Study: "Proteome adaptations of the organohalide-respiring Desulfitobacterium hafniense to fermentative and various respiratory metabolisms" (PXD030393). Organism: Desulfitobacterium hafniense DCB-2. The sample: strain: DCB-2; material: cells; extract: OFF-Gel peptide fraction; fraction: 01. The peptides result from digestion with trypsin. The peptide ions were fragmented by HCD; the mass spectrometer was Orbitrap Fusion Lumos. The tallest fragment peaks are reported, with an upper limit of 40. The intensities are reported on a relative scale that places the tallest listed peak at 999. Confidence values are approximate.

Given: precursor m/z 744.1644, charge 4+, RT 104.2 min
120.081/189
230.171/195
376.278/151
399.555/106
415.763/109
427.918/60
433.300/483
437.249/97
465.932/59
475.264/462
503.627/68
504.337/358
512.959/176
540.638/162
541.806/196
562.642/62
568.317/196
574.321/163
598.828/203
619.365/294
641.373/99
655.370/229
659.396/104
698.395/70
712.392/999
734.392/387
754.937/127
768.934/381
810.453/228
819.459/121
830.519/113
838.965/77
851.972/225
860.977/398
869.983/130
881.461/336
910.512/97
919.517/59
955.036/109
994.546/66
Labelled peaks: {"imm(F)": 120.081, "whole tag": 230.171, "y(1)": 376.278, "b(6)+++": 399.555, "b(3)++": 415.763, "y(2)": 433.300, "b(7)+++": 437.249, "b(8)+++": 475.264, "y(3)": 504.337, "b(9)+++": 512.959, "b(5)++": 541.806, "b(6)++": 598.828, "y(4)": 619.365, "b(7)++": 655.370, "b(15)+++": 698.395, "b(8)++": 712.392, "y(5)": 734.392, "b(9)++": 768.934, "b(10)-H2O++": 810.453, "b(10)++": 819.459, "b(3)": 830.519, "b(11)-H2O++": 860.977, "b(11)++": 869.983, "y(6)": 881.461, "b(12)-H2O++": 910.512, "b(12)++": 919.517, "b(13)++": 955.036, "y(7)": 994.546}
Ranking: {"(tmt)-QK(tmt)DHDNLNITTVAALFDDAGK(tmt)": "99%"}
Modifications: a TMT 6/10/11-plex tag on the N-terminus, a TMT 6/10/11-plex tag on K2 and a TMT 6/10/11-plex tag on K21 | Error: +3.7 ppm | Explained intensity: 83% | Species: Desulfitobacterium hafniense | Precursor neutral mass: 2972.628 Da